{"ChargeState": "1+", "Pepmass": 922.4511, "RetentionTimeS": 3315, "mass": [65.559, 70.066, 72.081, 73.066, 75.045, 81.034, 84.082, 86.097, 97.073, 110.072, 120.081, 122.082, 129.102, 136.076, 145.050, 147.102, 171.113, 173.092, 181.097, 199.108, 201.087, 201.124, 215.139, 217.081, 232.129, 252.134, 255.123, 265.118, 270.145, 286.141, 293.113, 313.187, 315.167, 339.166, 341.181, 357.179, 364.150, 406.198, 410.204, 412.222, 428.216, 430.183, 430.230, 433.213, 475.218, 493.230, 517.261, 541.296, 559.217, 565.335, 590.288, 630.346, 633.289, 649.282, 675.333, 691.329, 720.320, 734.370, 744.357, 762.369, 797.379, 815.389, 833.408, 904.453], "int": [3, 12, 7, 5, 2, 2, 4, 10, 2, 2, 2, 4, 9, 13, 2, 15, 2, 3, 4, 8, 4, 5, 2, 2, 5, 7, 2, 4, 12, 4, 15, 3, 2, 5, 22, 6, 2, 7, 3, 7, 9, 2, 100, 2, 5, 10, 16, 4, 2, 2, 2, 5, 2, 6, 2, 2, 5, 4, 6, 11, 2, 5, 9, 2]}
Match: YELSPTAAA 0.99
Elemental formula: C41H63N9O15; Theoretical neutral mass: 921.4444 Da; Precursor mass error: -0.6 ppm; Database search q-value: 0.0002; Protein: Proteasome subunit beta type-2 (PSMB2, P49721); Protein positions: 73-81; Neutral mass: 921.444 Da; Order not shown by the fragments: Y1-E2
Ion assignments: P immonium 70.066, L/I immonium 86.097, Y immonium 136.076, int(PT-CO) 171.113, int(TA) 173.092, int(PT-H2O) 181.097, int(PT) 199.108, int(LS) 201.124, y_3 232.129, int(PTA-H2O) 252.134, a_2 265.118, int(PTA) 270.145, int(SPT) 286.141, b_2 293.113, y_4-H2O 315.167, int(PTAA) 341.181, int(SPTA) 357.179, b_3 406.198, y_5-H2O 412.222, y_5 430.230, b_4-H2O 475.218, b_4 493.230, y_6 517.261, b_5 590.288, y_7 630.346, b_6 691.329, a_7 734.370, b_7-H2O 744.357, b_7 762.369, b_8-H2O 815.389, b_8 833.408, parent-H2O 904.453

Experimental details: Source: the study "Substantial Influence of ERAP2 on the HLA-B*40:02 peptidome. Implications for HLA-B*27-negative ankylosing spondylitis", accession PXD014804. The biological source of the sample is Homo sapiens. Recorded for this sample: strain: HMy2.C1R transfected with HLA-B*40:02; material: B lymphoblastoid cells; extract: HLA class I-bound peptides (W6/32 immunoaffinity, acid elution). No protease was used to prepare these peptides. The instrument was Q Exactive, and the fragmentation method was HCD.